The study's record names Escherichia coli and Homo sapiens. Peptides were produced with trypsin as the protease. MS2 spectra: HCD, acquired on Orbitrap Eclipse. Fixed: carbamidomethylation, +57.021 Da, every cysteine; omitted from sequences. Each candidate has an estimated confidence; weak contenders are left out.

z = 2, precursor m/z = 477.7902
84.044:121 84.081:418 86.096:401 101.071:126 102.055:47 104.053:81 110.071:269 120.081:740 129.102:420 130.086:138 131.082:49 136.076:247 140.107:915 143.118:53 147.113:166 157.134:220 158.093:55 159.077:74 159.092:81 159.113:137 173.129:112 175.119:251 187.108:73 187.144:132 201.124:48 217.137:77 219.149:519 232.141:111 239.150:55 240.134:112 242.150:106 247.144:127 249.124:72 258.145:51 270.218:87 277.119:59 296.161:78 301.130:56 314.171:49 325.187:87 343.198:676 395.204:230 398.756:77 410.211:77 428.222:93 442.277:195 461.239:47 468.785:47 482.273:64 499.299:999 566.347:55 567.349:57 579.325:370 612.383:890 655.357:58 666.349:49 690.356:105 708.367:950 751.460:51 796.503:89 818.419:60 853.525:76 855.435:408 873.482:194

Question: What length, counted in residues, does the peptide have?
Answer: The peptide is 9 residues long.

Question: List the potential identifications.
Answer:
- TGK[Propionyl]LGPGLR | 0.90

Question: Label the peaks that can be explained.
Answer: 175.119 = y1 | 442.277 = y4 | 499.299 = y5 | 612.383 = y6 | 796.503 = y7 | 398.756 = y7^2 | 853.525 = y8 | 159.077 = b2 | 343.198 = b3 | 158.093 = y1-NH3 | 482.273 = y5-NH3 | 325.187 = b3-H2O | 131.082 = a2 | 468.785 = prec-H2O^2 | 86.096 = immonium L/I

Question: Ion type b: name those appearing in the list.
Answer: b2 and b3.

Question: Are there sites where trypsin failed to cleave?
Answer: None.

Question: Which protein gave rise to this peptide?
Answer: Thiosulfate sulfurtransferase (TST, Q16762, Homo sapiens), residues 22 to 30.